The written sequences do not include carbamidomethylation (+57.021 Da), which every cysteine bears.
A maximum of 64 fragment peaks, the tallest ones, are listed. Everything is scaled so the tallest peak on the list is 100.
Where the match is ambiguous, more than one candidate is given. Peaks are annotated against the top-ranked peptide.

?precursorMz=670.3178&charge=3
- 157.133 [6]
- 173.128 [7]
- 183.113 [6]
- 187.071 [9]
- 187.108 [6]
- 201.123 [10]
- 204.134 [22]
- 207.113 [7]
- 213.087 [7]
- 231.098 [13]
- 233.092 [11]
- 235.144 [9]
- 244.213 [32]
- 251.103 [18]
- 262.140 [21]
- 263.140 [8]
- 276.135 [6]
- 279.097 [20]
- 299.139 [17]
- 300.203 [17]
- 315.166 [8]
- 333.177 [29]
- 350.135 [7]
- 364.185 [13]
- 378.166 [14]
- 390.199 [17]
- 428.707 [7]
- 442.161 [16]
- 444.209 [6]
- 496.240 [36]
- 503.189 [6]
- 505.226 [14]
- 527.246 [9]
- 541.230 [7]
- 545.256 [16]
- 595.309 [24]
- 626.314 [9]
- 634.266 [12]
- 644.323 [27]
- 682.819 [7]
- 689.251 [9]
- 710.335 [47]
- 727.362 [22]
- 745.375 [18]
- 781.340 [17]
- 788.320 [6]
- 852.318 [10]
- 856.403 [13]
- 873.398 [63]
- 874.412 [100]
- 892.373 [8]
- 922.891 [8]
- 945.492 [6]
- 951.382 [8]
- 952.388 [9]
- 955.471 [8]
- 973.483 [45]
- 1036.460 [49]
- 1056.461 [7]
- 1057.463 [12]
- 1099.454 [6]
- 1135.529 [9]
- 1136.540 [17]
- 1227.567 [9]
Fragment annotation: y2+ at 262.140, y3+ at 333.177, y4+ at 496.240, y5+ at 595.309, y6+ at 710.335, y7+ at 873.398, y8+ at 1036.460, y9+ at 1135.529, b3+ at 315.166, b4+ at 444.209, b5+ at 545.256, b6+ at 644.323, b7+ at 745.375, b8+ at 874.412, b9+ at 973.483, b10+ at 1136.540, b5-H2O+ at 527.246, b6-H2O+ at 626.314, b7-H2O+ at 727.362, b7-H2O++ at 364.185, b8-H2O+ at 856.403, b8-H2O++ at 428.707, b9-H2O+ at 955.471, a9+ at 945.492, int. TV-CO at 173.128, int. TV-H2O at 183.113, int. GE at 187.071, int. TV at 201.123, int. ET-H2O at 213.087, int. ET at 231.098, int. VY-CO at 235.144, int. VY at 263.140, int. YAD at 350.135, int. YDV at 378.166, int. YYD at 442.161, int. VYYD at 541.230
Best hit: KGEETVTEVYYDVYADK
Estimated probability: 99%
Elemental formula: C90H133N19O33
Calculated monoisotopic mass: 2007.9313 Da
Error: +0.1 ppm
Intensity explained: 69%
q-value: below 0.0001
Protein: Nuclease domain containing protein (EHI_101240, C4M8B5)
Protein positions: 412-428
Measured neutral mass: 2007.932 Da
Likely interfering peptide: YDDSYHAVFQFEDGEGK (3+), giving y2+ at 204.134, b2+ at 279.097, y4+ at 390.199, y5+ at 505.226, y6+ at 634.266, y7+ at 781.340, b7+ at 852.318, b8+ at 951.382, y9+ at 1056.461

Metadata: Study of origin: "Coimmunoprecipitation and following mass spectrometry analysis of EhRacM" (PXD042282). Organism of origin: Entamoeba histolytica HM-1:IMSS. Enzyme used for proteolysis: trypsin. MS/MS acquired on Orbitrap Fusion Lumos.